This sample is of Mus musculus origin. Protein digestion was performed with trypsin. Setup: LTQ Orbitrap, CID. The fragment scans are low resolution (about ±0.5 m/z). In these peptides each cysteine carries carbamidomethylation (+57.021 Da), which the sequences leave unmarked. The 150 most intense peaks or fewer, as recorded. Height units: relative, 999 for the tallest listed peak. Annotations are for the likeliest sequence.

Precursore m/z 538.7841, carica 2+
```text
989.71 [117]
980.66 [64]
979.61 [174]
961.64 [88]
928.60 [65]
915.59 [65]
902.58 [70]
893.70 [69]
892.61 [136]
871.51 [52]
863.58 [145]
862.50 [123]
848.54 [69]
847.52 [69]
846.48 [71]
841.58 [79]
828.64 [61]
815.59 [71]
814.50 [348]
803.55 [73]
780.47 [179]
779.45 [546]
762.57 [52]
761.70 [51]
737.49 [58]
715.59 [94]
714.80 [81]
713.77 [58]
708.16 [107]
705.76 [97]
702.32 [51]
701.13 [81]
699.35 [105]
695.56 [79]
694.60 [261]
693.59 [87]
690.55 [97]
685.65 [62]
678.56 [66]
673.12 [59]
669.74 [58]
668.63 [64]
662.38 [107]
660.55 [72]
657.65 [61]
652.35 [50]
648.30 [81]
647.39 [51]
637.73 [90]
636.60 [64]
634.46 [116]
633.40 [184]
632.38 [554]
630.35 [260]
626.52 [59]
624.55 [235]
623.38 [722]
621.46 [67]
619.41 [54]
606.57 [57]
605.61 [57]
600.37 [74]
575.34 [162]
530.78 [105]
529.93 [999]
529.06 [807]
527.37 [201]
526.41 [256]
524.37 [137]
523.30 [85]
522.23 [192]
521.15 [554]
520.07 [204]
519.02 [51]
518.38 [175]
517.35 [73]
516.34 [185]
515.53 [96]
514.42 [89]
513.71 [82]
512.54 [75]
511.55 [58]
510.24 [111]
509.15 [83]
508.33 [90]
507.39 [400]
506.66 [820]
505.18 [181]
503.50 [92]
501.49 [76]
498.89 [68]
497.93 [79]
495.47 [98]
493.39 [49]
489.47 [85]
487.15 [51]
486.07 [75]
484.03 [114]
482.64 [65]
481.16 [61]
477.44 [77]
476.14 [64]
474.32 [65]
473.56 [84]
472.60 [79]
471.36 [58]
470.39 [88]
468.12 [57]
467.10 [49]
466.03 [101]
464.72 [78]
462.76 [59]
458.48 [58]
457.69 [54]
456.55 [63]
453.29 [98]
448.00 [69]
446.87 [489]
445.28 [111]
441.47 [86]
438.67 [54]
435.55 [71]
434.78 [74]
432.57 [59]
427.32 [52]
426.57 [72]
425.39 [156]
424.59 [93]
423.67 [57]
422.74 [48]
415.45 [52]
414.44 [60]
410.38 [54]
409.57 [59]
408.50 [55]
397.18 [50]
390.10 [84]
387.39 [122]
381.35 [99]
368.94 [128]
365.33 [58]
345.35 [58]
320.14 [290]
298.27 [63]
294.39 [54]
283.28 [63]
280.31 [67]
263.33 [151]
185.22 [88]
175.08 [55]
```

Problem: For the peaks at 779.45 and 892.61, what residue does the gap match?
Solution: Taking the difference yields 113.16, in agreement with leucine or isoleucine (L/I), residue mass 113.08.

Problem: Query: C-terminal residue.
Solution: Arginine, i.e. R.

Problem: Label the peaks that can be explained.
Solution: 175.08 [y1]; 387.39 [y3]; 518.38 [y4]; 575.34 [y5]; 632.38 [y6]; 779.45 [y7]; 892.61 [y8]; 446.87 [y8 2+]; 979.61 [y9]; 185.22 [b2]; 298.27 [b3]; 445.28 [b4]; 902.58 [b9]; 280.31 [b3-H2O]; 529.93 [prec-H2O 2+]; 633.40 [y6 isotope]; 780.47 [y7 isotope]; 893.70 [y8 isotope]; 980.66 [y9 isotope]

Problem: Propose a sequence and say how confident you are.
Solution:
- PSIM(+15.99)GGMIVR, firm, 99%

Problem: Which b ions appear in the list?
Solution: b2, b3, b4 and b9.

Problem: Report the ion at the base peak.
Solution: The peak at m/z 529.93 belongs to prec-H2O 2+, i.e. the whole peptide after loss of water.